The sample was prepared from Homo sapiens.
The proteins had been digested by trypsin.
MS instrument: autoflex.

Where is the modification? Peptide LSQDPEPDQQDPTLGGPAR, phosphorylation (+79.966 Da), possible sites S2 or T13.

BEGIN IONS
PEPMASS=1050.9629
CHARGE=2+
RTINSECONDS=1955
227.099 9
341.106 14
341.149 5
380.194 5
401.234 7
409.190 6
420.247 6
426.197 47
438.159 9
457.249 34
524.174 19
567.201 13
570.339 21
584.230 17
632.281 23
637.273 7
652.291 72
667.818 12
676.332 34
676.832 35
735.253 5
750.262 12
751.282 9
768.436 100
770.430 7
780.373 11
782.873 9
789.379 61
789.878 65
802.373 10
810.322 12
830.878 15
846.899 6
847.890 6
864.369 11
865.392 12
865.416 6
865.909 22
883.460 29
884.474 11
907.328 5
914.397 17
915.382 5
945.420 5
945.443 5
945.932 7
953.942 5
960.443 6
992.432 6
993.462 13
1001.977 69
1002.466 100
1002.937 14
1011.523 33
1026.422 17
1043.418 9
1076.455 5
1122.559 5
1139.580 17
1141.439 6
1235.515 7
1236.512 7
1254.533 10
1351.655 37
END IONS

The ions y8 at 768.436, y15++ at 789.379 and y13 at 1351.655 fit S2 and not T13. So it is S2: LS[Phospho]QDPEPDQQDPTLGGPAR.

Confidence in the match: 99%
Fragment ions:
426.197 b4-H3PO4
457.249 y5
524.174 b4
570.339 y6
584.230 internal PDQQD
652.291 b6-H3PO4
667.818 y13-NH3++
676.332 y13++
676.832 y13++ 13C
750.262 b6
768.436 y8
780.373 y15-H2O++
789.379 y15++
789.878 y15++ 13C
846.899 y16++
864.369 b8-H3PO4
883.460 y9
945.443 y18-H3PO4++
992.432 b9-H3PO4
1001.977 p-H3PO4++
1011.523 y10
1122.559 y11-NH3
1139.580 y11
1235.515 b11-H3PO4
1236.512 b11-H3PO4 13C
1351.655 y13